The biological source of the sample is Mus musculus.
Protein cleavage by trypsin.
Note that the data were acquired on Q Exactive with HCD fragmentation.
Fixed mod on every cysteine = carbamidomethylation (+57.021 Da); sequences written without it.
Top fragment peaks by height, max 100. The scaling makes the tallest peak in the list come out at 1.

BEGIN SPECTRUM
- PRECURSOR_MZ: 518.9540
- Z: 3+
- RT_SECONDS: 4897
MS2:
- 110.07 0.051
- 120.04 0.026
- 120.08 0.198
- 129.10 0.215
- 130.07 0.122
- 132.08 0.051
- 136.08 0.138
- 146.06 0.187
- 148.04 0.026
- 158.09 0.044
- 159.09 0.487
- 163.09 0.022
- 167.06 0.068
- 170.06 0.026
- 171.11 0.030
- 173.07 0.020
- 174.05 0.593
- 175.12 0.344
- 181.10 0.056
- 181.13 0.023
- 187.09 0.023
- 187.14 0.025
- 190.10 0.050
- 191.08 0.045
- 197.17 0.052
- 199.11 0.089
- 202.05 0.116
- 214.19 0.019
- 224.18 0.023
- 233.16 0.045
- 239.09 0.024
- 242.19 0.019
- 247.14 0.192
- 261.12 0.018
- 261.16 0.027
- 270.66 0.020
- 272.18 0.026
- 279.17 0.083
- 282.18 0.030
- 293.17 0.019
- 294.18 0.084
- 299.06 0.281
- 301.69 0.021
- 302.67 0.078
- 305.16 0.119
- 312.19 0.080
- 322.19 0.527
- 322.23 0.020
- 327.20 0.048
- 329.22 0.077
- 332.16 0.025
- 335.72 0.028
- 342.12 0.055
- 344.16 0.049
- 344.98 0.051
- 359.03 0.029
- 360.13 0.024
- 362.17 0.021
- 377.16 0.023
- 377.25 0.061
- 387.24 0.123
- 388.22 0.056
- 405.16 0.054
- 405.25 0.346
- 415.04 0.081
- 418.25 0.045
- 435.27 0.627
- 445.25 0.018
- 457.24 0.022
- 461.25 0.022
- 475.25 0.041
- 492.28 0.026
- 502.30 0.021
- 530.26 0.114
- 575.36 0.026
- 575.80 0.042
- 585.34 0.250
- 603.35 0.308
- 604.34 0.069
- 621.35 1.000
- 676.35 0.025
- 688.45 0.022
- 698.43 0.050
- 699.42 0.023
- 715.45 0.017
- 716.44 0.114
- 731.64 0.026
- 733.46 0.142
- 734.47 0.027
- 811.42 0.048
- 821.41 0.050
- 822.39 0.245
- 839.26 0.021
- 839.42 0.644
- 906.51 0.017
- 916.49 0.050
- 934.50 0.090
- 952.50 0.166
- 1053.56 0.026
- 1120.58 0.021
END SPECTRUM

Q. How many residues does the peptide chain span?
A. 11 amino acid residues.

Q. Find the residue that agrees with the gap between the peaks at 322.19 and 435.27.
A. Gap of 113.08 observed, consistent with residue mass 113.08 for leucine or isoleucine (L/I).

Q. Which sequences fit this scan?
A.
  KIYPTIW[+31.9898]WLFR: 90%

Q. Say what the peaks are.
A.
F immonium: 120.08
Y immonium: 136.08
y1-NH3: 158.09
W immonium: 159.09
internal PT-CO: 171.11
y1: 175.12
internal PT-H2O: 181.10
internal PT: 199.11
a2: 214.19
b2-H2O: 224.18
internal LF-CO: 233.16
b2: 242.19
internal YP: 261.12
internal LF: 261.16
b5-H2O++: 293.17
internal PTI-H2O: 294.18
y4-NH3++: 302.67
y2-NH3: 305.16
internal PTI: 312.19
y2: 322.19
internal IW[+31.9898]: 332.16
internal YPT-H2O: 344.16
internal YPT: 362.17
internal W[+31.9898]W-CO: 377.16
a3: 377.25
b3-H2O: 387.24
b3-NH3: 388.22
internal W[+31.9898]W: 405.16
b3: 405.25
y3-NH3: 418.25
y3: 435.27
internal IYPT: 475.25
b4: 502.30
internal PTIW[+31.9898]: 530.26
a5: 575.36
y8++: 575.80
b5-H2O: 585.34
b5: 603.35
y4: 621.35
b6-H2O: 698.43
b6: 716.44
y5-NH3: 822.39
y5: 839.42
a7: 906.51
b7-H2O: 916.49
b7: 934.50
y6: 952.50
b8: 1120.58

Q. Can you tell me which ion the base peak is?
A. m/z 621.35 = y4; the last 4 residues (WLFR), charge 1+.

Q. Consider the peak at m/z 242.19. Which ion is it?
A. Ion b2 is the peak at m/z 242.19: the first 2 residues (KI), charge 1+.